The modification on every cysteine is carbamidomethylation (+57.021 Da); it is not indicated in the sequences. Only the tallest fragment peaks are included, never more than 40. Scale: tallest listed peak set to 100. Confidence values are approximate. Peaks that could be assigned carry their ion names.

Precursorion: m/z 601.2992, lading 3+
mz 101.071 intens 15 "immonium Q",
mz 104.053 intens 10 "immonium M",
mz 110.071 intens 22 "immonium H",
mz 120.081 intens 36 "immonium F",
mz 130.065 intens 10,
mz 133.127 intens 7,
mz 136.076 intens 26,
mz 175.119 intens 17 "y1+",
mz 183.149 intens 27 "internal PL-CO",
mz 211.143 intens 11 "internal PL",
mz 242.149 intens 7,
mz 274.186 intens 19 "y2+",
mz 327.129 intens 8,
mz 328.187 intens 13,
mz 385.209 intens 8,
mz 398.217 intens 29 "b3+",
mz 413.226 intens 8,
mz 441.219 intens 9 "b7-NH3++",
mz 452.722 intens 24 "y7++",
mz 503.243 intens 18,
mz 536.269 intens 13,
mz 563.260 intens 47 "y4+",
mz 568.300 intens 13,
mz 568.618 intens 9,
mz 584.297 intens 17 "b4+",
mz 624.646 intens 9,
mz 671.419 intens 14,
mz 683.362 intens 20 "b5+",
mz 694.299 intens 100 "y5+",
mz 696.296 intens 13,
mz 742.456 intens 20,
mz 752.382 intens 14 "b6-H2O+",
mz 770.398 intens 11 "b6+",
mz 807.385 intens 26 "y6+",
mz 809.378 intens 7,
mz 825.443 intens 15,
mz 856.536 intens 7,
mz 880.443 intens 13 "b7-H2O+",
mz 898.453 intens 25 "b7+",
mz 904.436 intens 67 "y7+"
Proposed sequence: FIHWVSQPLMCEVR (confidence 99%)
Molecular formula: C82H124N22O20S2; Calculated mass: 1800.8804 Da; Share of listed intensity explained: 71%; Bonds covered: 10 of 13; Neutral mass: 1800.876 Da; Residues the ladder does not order: F1-H3, C11-E12

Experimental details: The biological material was derived from Homo sapiens. Sample conditions: extract: whole proteome; method: triplex SILAC (light/medium/heavy), basic reversed-phase fractionation, Q Exactive; silac mix: light lenalidomide 1 uM, medium lenalidomide 10 uM, heavy DMSO; fraction: 09. Acquired with HCD fragmentation.